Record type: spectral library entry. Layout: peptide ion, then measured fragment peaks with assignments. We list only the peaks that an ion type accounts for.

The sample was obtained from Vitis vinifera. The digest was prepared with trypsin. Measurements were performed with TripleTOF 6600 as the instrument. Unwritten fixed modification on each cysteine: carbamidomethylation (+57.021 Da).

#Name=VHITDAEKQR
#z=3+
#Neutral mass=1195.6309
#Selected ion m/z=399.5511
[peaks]
  102.054 [56] E immonium
  110.071 [250] H immonium
  175.114 [134] y1
  187.140 [42] internal IT-CO
  209.136 [109] a2
  215.138 [42] internal IT
  237.134 [425] b2
  303.174 [153] y2
  316.180 [224] y5^2
  366.529 [999] y9^3
  393.559 [29] precursor-H2O^3
  415.205 [29] y7-H2O^2
  424.217 [382] y7^2
  431.280 [168] y3
  467.231 [29] internal HITD
  471.750 [29] y8-H2O^2
  480.762 [688] y8^2
  549.287 [56] y9^2
  560.315 [56] y4
  566.299 [73] b5
  631.355 [42] y5
  637.324 [29] b6
  746.388 [102] y6
  847.429 [110] y7
Conf.: confident, 99%

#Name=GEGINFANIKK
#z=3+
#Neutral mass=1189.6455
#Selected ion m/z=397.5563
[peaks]
  120.080 [83] F immonium
  129.102 [112] y1-H2O
  130.089 [21] y1-NH3
  143.117 [306] internal GI-CO
  147.113 [57] y1
  159.076 [475] a2
  171.114 [39] internal GI
  187.072 [392] b2
  228.133 [57] internal IN
  234.124 [88] internal NF-CO
  244.090 [57] b3
  262.117 [21] internal NF
  275.208 [21] y2
  285.151 [42] internal GIN
  287.200 [21] y5^2
  333.161 [21] internal NFA
  357.174 [21] b4
  360.711 [21] y6^2
  388.292 [57] y3
  391.556 [194] precursor-H2O^3
  391.873 [39] precursor-NH3^3
  409.240 [39] y7-NH3^2
  417.745 [136] y7^2
  474.281 [75] y8^2
  502.343 [94] y4
  502.800 [999] y9^2
  503.296 [435] y9^2 13C
  558.326 [39] y10-H2O^2
  573.376 [202] y5
  600.284 [24] b6-H2O
  720.435 [184] y6
  721.447 [57] y6 13C
  834.482 [242] y7
Conf.: confident, 99%

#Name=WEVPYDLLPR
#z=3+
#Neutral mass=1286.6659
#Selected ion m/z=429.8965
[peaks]
  136.073 [431] Y immonium
  159.092 [327] W immonium
  175.123 [121] y1
  272.175 [999] y2
  273.175 [121] y2 13C
  316.134 [327] b2
  385.263 [431] y3
  415.199 [327] b3
  498.345 [663] y4
  512.244 [121] b4
  613.371 [431] y5
  614.382 [121] y5 13C
  776.429 [121] y6
  790.353 [431] b6
  885.448 [17] b7-H2O
Conf.: confident, 99%

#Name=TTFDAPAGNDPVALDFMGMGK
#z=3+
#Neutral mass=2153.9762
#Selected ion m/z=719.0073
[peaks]
  120.081 [717] F immonium
  129.100 [195] y1-H2O
  203.102 [195] b2
  300.153 [195] internal ALD
  332.158 [369] b3-H2O
  392.201 [369] y4
  447.220 [195] internal ALDF
  451.157 [195] internal DFMG
  465.216 [195] b4
  518.228 [195] b5-H2O
  523.240 [369] y5
  536.234 [195] b5
  785.331 [543] y7
  898.401 [717] y8
  952.424 [369] y9-NH3
  968.405 [543] y19-NH3^2
  969.445 [999] y9
  990.403 [369] b10
  1068.528 [369] y10
  1165.576 [369] y11
Conf.: probable, 90%